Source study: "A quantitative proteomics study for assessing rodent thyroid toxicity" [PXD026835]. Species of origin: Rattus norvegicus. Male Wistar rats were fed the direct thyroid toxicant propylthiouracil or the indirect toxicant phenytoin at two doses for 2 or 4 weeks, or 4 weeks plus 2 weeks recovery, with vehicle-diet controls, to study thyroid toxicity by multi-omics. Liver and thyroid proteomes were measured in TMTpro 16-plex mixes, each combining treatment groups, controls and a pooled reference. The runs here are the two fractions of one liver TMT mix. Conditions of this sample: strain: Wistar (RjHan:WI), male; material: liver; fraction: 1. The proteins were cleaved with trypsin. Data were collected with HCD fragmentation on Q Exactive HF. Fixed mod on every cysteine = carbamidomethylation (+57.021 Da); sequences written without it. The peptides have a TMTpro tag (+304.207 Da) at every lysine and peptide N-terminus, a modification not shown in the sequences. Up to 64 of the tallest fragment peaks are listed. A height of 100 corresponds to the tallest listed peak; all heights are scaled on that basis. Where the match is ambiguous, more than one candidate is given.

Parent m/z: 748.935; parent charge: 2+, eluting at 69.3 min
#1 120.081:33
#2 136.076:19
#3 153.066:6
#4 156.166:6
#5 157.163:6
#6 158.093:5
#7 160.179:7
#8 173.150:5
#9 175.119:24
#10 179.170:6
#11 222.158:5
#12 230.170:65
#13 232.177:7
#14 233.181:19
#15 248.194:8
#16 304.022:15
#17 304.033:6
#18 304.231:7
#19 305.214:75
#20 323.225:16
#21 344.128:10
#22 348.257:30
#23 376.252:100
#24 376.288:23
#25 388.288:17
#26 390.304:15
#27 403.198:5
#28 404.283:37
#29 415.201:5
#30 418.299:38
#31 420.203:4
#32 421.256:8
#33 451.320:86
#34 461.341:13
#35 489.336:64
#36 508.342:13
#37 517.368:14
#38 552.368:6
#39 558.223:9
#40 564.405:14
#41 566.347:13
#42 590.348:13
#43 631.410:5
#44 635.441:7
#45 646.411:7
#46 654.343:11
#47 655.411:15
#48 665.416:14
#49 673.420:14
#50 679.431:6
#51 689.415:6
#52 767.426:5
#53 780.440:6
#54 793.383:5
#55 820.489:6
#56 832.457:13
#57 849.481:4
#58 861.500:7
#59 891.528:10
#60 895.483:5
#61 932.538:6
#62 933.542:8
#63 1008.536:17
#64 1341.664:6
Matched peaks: b1 (376.252), y1 (451.320), whole tag (305.214), b2 (489.336), a1 (348.257), y6 (1008.536), y3 (665.416), y2 (566.347), a2 (461.341), b5 (832.457), PMD internal (344.128), PMDVD internal (558.223), y4 (780.440)
Plausible peptides:
* ALPMDVDK (prob. 0.99)
Chemical formula: C54[13C]14H115N11[15N]4O19S | Bond coverage: 6 of 7 | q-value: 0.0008 | From protein: inorganic diphosphatase (Ppa1, Q499R7) | Organism: Rattus norvegicus | Neutral mass: 1495.855 Da | Termini: one end was not made by the enzyme | Stretches of unproven order: P3-M4